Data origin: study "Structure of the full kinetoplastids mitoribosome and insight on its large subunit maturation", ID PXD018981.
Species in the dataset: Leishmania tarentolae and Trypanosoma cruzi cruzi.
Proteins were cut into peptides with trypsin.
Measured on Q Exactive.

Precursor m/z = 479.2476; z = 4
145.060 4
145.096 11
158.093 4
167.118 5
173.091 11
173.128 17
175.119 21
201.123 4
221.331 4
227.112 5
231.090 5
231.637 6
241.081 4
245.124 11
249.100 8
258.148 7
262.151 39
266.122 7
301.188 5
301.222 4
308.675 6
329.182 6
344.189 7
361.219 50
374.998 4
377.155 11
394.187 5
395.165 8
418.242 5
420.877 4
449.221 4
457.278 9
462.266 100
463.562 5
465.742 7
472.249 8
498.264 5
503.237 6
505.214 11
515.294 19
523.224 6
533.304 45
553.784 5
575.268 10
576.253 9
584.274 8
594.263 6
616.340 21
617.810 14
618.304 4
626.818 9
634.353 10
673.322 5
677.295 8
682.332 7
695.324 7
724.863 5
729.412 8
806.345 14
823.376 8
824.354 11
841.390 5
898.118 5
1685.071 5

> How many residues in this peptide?
Residue count: 18.

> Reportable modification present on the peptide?
No.

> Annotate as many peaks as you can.
145.06: int SG
145.10: int AT-CO
158.09: y1-NH3
173.09: int AT
173.13: int TV-CO
175.12: y1
201.12: int TV
231.64: y4++
241.08: b2-NH3
245.12: y2-NH3
258.15: y5-H2O++
262.15: y2
266.12: int QH
308.68: y6-H2O++
329.18: int EKA
344.19: y3-NH3
361.22: y3
377.16: b3-H2O
395.17: b3
462.27: y4
503.24: b9-H2O++
505.21: b4-H2O
515.29: y5-H2O
523.22: b4
533.30: y5
575.27: b11-H2O++
576.25: b5-H2O
584.27: b11++
594.26: b5
616.34: y6-H2O
634.35: y6
677.30: b6-H2O
682.33: b13-H2O++
806.35: b7-H2O
824.35: b7

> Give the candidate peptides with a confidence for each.
#1 EQHQATEKASGLTATVSR - 99%

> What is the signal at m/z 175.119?
mz=175.119; ion=y1; description=the last residue (R), charge 1+

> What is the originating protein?
Uncharacterized protein (C4B63_83g30, A0A2V2UUU7, Trypanosoma cruzi), residues 206 to 223 (not unique: other genes encoding it, 2).

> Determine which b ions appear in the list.
b3, b4, b5, b7 and b11.

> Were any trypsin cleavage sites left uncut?
1 missed: after K8.